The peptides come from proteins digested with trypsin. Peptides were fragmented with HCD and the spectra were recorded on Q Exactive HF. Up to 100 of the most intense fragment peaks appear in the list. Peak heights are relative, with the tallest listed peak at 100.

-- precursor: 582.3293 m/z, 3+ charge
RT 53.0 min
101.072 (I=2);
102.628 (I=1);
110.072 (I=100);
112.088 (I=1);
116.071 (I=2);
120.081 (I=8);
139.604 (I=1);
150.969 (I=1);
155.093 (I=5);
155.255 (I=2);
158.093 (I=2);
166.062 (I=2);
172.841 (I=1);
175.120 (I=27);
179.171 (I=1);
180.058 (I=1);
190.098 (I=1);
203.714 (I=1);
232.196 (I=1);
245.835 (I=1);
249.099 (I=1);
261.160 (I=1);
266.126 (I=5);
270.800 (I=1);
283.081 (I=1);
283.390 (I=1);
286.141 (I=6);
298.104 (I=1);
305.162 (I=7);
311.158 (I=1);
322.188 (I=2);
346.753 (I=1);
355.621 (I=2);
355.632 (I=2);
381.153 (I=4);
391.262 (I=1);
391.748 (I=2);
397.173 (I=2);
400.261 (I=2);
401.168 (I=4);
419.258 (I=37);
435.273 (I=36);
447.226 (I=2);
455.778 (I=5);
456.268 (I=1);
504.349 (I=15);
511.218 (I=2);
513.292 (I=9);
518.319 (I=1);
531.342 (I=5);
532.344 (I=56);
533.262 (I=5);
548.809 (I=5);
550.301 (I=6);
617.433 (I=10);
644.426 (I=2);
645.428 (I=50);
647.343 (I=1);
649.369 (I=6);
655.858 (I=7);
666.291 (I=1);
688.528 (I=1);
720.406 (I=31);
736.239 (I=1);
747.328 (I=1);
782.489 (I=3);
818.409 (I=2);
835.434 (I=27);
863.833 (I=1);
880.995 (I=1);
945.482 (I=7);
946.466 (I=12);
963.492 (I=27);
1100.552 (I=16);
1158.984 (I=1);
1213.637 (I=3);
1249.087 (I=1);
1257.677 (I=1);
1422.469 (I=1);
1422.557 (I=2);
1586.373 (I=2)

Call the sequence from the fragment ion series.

Precursor (3+) at m/z 582.3293: neutral mass 1743.966 Da.

The y-ion series, read from the C-terminus, with a start of 19.018 (water plus a proton):
y1 175.120: +156.102 = R
y2 322.188: +147.068 = F
y3 435.273: +113.085 = L/I
y4 550.301: +115.028 = D
y5 649.369: +99.068 = V
y6 720.406: +71.037 = A
y7 835.434: +115.028 = D
y8 963.492: +128.058 = Q
y9 1100.552: +137.060 = H
y10 1213.637: +113.085 = L/I
From the last y ion to the intact peptide (MH+): 531.34 = a gap that may be A + R, or L/I + N, or Q + V, after taking off the terminal +304.21 (this step gives no order)

The b ions, taken from the N-terminus, build up from a proton (1.007):
b1 419.258: +418.251 = N with the terminal +304.21
b2 532.344: +113.086 = L/I
b3 645.428: +113.084 = L/I
b4 782.489: +137.061 = H

The matched peptide reads (tmtpro)-NLLHQDAVDLFR and has a calculated mass of 1743.959 Da. Caveat: nothing in these steps tells L from I.

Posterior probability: 99%
Ions assigned:
| m/z | ion |
|---|---|
| 175.120 | y1 |
| 322.188 | y2 |
| 435.273 | y3 |
| 550.301 | y4 |
| 649.369 | y5 |
| 720.406 | y6 |
| 835.434 | y7 |
| 963.492 | y8 |
| 1100.552 | y9 |
| 1213.637 | y10 |
| 419.258 | b1 |
| 532.344 | b2 |
| 645.428 | b3 |
| 782.489 | b4 |
| 391.748 | b4(2+) |
| 455.778 | b5(2+) |
| 513.292 | b6(2+) |
| 548.809 | b7(2+) |
| 655.858 | b9(2+) |
| 158.093 | y1-NH3 |
| 305.162 | y2-NH3 |
| 818.409 | y7-NH3 |
| 945.482 | y8-H2O |
| 946.466 | y8-NH3 |
| 647.343 | b9-NH3(2+) |
| 391.262 | a1 |
| 504.349 | a2 |
| 617.433 | a3 |
| 261.160 | internal-LF |
| 266.126 | internal-HQ |
| 286.141 | internal-DAV |
| 381.153 | internal-HQD |
| 401.168 | internal-DAVD |
| 101.072 | immonium Q |
| 110.072 | immonium H |
| 112.088 | immonium R-NH3 |
| 120.081 | immonium F |